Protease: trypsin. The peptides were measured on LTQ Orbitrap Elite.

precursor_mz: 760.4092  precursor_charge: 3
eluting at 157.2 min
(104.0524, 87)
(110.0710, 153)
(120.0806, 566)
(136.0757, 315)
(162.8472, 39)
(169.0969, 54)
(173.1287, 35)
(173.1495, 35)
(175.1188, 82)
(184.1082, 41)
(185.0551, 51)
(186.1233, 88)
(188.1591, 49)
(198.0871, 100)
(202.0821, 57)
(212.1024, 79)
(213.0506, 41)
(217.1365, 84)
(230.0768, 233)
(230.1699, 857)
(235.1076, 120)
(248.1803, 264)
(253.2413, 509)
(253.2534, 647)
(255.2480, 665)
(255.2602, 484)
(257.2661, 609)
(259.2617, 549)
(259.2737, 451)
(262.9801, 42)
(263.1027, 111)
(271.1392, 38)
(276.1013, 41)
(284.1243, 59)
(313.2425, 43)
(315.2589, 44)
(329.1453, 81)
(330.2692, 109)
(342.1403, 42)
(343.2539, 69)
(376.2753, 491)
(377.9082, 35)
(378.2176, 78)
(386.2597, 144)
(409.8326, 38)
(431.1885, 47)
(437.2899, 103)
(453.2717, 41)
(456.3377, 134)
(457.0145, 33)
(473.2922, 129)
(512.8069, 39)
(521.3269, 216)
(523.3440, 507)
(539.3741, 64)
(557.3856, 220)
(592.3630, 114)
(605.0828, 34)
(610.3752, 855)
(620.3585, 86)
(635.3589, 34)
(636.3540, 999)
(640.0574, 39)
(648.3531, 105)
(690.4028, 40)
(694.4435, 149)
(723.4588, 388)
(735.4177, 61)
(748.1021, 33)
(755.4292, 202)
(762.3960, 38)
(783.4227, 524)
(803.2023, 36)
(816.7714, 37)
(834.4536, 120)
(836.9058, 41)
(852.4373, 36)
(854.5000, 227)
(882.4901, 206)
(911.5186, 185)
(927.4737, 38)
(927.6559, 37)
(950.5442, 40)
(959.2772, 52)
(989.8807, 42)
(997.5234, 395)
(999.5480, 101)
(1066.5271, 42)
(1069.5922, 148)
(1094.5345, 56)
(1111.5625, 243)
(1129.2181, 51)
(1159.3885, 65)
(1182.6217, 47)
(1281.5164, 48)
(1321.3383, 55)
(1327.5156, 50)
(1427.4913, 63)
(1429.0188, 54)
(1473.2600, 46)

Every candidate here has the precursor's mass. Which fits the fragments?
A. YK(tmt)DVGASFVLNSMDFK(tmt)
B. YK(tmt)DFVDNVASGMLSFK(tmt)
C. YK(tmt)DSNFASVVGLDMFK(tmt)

B. Series b and y, matched ions: 6 for A, 13 for B and 6 for C.

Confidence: 0.99
Marked peaks:
104.0524 → Imm-M
120.0806 → Imm-F
136.0757 → Imm-Y
230.1699 → tag ion
276.1013 → internal SGM
329.1453 → internal VDN
376.2753 → y1
521.3269 → b2
523.3440 → y2
592.3630 → y3-H2O
610.3752 → y3
620.3585 → internal K(tmt)DF
636.3540 → b3
723.4588 → y4
755.4292 → a4
783.4227 → b4
854.5000 → y5
882.4901 → b5
911.5186 → y6
997.5234 → b6
1069.5922 → y8
1094.5345 → b7-NH3
1111.5625 → b7